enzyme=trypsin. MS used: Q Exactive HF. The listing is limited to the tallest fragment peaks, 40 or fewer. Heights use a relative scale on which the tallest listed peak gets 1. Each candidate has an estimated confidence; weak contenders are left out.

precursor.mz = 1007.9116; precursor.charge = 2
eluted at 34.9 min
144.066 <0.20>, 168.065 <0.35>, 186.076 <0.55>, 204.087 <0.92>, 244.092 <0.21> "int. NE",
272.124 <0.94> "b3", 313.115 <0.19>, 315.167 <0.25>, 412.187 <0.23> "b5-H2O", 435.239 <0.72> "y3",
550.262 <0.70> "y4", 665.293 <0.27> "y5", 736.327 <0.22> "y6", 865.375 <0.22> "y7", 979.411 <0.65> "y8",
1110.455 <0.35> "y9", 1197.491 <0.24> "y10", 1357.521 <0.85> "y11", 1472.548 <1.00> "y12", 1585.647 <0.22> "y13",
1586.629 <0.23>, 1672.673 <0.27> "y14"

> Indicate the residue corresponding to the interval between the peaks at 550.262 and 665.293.
The separation is 115.031, consistent with aspartate (D) at residue mass 115.027.

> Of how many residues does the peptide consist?
Its length is 18 residues.

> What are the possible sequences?
VGDASLDC(cam)SMNEADDC(cam)KK - 0.99

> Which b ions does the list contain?
b3.